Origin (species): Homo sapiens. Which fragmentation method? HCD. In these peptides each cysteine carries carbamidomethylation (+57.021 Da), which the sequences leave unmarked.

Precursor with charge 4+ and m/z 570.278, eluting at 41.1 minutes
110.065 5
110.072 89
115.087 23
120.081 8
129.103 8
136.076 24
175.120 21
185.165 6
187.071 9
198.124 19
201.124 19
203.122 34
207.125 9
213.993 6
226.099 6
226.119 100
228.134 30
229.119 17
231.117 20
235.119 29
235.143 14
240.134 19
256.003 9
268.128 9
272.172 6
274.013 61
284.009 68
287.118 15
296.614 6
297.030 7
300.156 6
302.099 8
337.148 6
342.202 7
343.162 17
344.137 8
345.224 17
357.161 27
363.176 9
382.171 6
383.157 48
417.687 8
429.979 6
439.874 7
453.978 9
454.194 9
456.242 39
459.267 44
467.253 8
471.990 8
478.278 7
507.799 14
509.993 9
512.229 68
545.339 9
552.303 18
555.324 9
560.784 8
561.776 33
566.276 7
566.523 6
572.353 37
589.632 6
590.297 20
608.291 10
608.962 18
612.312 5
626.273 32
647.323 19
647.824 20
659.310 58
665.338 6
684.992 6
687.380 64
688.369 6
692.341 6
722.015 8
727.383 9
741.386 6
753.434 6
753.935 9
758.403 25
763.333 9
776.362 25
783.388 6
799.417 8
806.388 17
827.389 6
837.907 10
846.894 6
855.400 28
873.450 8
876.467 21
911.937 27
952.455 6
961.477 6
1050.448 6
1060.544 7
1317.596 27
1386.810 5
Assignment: PQMVLSAPHPGLSEAHNPAGHM
Conf.: near certain, 99%
Mods: none | Formula: C98H152N30O29S2 | Matched intensity: 34% | Cleavages seen: 13 of 21 | Observed mass: 2277.083 Da
Marked peaks: 226.119 is b2 | 110.072 is imm H | 512.229 is y5 | 659.310 is y13 2+ | 626.273 is y6 | 855.400 is y17 2+ | 911.937 is y18 2+ | 1317.596 is y13 | 357.161 is b3 | 776.362 is y15 2+ | 198.124 is a2 | 287.118 is y2 | 608.291 is y18 3+ | 763.333 is y7 | 727.383 is b7 | 363.176 is int(PAGH) | 344.137 is y3 | 417.687 is y8 2+ | 439.874 is y13 3+ | 952.455 is y19-H2O 2+ | 1050.448 is y10 | 684.992 is y20 3+ | 846.894 is y17-NH3 2+ | 382.171 is y7 2+ | 589.632 is b17 3+